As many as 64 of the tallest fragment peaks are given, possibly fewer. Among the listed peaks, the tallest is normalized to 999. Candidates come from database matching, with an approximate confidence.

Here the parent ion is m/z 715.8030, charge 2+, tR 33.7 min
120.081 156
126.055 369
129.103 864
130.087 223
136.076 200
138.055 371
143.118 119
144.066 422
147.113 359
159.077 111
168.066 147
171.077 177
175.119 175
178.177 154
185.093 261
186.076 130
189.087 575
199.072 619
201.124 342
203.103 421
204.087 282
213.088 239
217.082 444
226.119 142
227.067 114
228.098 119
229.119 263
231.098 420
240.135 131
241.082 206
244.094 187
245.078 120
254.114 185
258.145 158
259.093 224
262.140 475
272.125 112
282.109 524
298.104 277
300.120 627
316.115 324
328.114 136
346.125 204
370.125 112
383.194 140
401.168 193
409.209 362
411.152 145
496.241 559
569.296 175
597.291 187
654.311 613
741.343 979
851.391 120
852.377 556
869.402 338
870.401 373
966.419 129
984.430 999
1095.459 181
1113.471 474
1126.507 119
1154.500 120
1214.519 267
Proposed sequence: DTTEDQSGTSFDK, probability 0.99
Modifications: none
Monoisotopic mass: 1429.5845 Da
Matched intensity: 66%
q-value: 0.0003
Order not fixed by the main ion series: D1-T2
Marked peaks:
m/z 120.081: imm. F
m/z 129.103: y1-H2O+
m/z 130.087: y1-NH3+
m/z 147.113: y1+
m/z 159.077: internal GT
m/z 185.093: internal TT-H2O
m/z 189.087: a2+
m/z 199.072: b2-H2O+
m/z 203.103: internal TT
m/z 213.088: internal TE-H2O
m/z 217.082: b2+
m/z 227.067: internal ED-H2O
m/z 231.098: internal TE
m/z 244.094: internal DQ
m/z 245.078: internal ED
m/z 262.140: y2+
m/z 300.120: b3-H2O+
m/z 328.114: internal TED-H2O
m/z 346.125: internal TED
m/z 409.209: y3+
m/z 496.241: y4+
m/z 597.291: y5+
m/z 654.311: y6+
m/z 741.343: y7+
m/z 851.391: y8-H2O+
m/z 852.377: y8-NH3+
m/z 869.402: y8+
m/z 870.401: y8+ M+1
m/z 966.419: y9-H2O+
m/z 984.430: y9+
m/z 1095.459: y10-H2O+
m/z 1113.471: y10+
m/z 1214.519: y11+

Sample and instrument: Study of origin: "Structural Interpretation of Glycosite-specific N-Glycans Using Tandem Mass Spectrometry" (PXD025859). The sample: organism: Mus musculus; material: brain; treatment: sialidase. The peptides result from digestion with trypsin. Setup: Orbitrap Fusion Lumos, HCD.